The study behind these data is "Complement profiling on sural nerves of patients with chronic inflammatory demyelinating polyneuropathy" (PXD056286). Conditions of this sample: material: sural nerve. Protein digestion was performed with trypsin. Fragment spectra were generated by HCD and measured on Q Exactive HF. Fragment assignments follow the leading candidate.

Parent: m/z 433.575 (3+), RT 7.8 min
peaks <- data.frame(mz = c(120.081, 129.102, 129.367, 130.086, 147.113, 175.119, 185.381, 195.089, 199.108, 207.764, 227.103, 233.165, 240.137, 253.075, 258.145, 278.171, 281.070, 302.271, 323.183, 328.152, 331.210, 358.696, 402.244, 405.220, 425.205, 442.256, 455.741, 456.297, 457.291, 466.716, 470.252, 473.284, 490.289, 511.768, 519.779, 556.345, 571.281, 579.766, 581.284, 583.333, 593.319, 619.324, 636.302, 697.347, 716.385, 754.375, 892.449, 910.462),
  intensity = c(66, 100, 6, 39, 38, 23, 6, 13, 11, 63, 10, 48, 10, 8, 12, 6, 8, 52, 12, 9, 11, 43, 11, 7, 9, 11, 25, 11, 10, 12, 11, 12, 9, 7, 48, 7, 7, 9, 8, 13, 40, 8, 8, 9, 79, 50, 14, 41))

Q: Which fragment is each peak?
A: {"y1 +K": 147.113, "y4 +TLE": 490.289, "y5 +E": 619.324, "y6 +P": 716.385, "y6++": 358.696, "y9++ +KGH": 519.779, "y10++ +F": 593.319, "b5": 583.333, "b7++ +PE": 405.220, "b8++ +T": 455.741, "y1-H2O": 129.102, "y1-NH3": 130.086, "y2-H2O": 258.145, "y8-H2O": 892.449, "a2": 233.165, "internal GH": 195.089, "internal PE-CO": 199.108, "internal PE": 227.103, "internal KGH": 323.183, "internal PET": 328.152, "internal FKGH": 470.252, "imm. F": 120.081}

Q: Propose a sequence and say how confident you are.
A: LFKGHPETLEK
How sure: confident, 99%

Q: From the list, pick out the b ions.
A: b5, b7 and b8.

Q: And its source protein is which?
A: Myoglobin (MB, P02144), residues 33 to 43.

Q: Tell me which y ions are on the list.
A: y1, y4, y5, y6, y9 and y10.